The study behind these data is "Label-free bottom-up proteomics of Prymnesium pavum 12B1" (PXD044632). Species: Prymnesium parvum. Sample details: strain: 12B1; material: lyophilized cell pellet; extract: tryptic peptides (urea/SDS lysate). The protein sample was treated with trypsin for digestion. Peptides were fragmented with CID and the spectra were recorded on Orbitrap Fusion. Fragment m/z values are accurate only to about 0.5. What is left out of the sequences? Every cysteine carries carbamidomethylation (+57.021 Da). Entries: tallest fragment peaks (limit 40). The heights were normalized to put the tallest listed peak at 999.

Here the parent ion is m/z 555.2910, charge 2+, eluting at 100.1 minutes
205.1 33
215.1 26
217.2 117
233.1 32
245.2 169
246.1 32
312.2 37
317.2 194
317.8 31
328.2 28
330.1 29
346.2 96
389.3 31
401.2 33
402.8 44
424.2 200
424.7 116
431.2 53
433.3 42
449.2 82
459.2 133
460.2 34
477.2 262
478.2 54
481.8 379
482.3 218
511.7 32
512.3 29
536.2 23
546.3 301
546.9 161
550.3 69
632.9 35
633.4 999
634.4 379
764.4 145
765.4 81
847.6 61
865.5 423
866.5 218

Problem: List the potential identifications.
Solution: FPTMPFTLR
How sure: secure

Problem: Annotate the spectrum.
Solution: 389.3 y3, 536.2 y4, 633.4 y5, 317.2 y5^2, 764.4 y6, 865.5 y7, 433.3 y7^2, 481.8 y8^2, 245.2 b2, 346.2 b3, 477.2 b4, 847.6 y7-H2O, 424.2 y7-H2O^2, 328.2 b3-H2O, 459.2 b4-H2O, 217.2 a2, 449.2 a4, 546.3 precursor-H2O^2, 460.2 b4-H2O 13C, 478.2 b4 13C, 634.4 y5 13C, 765.4 y6 13C, 866.5 y7 13C

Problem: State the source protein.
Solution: Peptidase M24 domain-containing protein (AB1Y20_009655, A0AB34K0Z8), residues 292 to 300.

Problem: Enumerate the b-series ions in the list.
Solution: b2, b3 and b4.

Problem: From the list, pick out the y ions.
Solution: y3, y4, y5, y6, y7 and y8.